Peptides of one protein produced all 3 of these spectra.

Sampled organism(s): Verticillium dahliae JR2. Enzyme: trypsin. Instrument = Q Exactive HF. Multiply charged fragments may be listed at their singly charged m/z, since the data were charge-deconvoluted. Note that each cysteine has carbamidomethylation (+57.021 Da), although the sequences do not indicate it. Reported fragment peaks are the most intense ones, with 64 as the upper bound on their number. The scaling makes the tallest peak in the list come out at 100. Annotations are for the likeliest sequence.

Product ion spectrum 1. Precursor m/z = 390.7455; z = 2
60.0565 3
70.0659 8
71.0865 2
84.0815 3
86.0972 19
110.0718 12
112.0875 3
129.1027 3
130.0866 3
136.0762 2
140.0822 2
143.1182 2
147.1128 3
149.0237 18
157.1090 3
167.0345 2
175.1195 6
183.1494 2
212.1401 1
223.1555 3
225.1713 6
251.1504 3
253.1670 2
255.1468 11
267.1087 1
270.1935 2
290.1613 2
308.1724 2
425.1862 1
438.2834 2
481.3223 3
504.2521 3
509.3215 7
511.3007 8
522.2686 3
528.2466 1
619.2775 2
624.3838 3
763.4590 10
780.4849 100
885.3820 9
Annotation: imm P at 70.0659, imm L/I at 86.0972, imm R-NH3 at 112.0875, y1-H2O at 157.1090, y1 at 175.1195, b2-NH3 at 253.1670, y2-NH3 at 255.1468, b2 at 270.1935, b4 at 438.2834, b5 at 509.3215, y5 at 511.3007, y6 at 624.3838, precursor at 780.4849
Possible peptides:
  RLPAAPR (confidence 0.99)

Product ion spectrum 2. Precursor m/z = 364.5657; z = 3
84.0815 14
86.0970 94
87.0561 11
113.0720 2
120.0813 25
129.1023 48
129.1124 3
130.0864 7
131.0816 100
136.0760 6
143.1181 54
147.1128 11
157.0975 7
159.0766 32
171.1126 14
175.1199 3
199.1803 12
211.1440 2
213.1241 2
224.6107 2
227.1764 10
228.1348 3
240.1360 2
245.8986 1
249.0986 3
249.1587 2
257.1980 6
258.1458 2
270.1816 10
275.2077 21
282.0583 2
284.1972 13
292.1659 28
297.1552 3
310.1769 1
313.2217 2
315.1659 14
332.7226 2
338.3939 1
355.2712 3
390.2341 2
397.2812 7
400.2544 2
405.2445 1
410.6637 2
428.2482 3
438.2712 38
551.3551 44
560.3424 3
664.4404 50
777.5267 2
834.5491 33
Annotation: imm K-NH3 at 84.0815, imm L/I at 86.0970, y1-H2O at 129.1023, y1-NH3 at 130.0864, a2 at 131.0816, imm Y at 136.0760, internal AV-CO at 143.1181, y1 at 147.1128, internal VG at 157.0975, b2 at 159.0766, internal AV at 171.1126, internal II-CO at 199.1803, internal II at 227.1764, internal AVG at 228.1348, b3-H2O at 240.1360, y2-H2O at 257.1980, b3 at 258.1458, internal VGI at 270.1816, y2 at 275.2077, internal GII at 284.1972, internal YK at 292.1659, b4-H2O at 297.1552, b4 at 315.1659, y5^2+ at 332.7226, internal GIII at 397.2812, a5 at 400.2544, b5 at 428.2482, y3 at 438.2712, y4 at 551.3551, y5 at 664.4404, y6 at 777.5267, y7 at 834.5491
Possible peptides:
  SAVGIIIYKK (confidence 0.99)

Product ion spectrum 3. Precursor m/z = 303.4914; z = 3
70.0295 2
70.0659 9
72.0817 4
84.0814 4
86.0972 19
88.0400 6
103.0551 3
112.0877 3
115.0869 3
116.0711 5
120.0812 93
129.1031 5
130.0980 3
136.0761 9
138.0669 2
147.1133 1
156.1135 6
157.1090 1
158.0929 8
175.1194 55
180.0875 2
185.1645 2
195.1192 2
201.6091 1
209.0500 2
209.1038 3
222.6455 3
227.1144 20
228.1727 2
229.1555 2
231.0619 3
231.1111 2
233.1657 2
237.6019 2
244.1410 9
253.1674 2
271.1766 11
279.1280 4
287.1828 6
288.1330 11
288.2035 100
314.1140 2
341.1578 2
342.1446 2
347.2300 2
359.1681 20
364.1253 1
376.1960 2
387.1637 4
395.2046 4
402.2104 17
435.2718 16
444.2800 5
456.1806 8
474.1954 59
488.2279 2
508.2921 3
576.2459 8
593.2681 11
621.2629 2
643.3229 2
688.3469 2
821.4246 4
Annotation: imm L/I at 86.0972, imm D at 88.0400, imm R-NH3 at 112.0877, imm F at 120.0812, y1-H2O at 157.1090, y1-NH3 at 158.0929, y1 at 175.1194, b3^2+ at 180.0875, b2-NH3 at 227.1144, internal DD at 231.0619, b4^2+ at 237.6019, b2 at 244.1410, y2-NH3 at 271.1766, y2 at 288.2035, b3-H2O at 341.1578, b3-NH3 at 342.1446, b3 at 359.1681, internal RDD at 387.1637, y6-H2O^2+ at 402.2104, y3 at 435.2718, b4-H2O at 456.1806, b4 at 474.1954, a5 at 593.2681, b5 at 621.2629, y6 at 821.4246
Possible peptides:
  SRDDFLR (confidence 0.99)

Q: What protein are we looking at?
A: 60S ribosomal protein L21-A (BJF96_g8705, A0A2J8DQX4).

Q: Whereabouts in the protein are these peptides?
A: SAVGIIIYKK (70-79), SRDDFLR (101-107), RLPAAPR (130-136).

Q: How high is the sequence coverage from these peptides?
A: Residue count: 24 covered of 160 total (15%).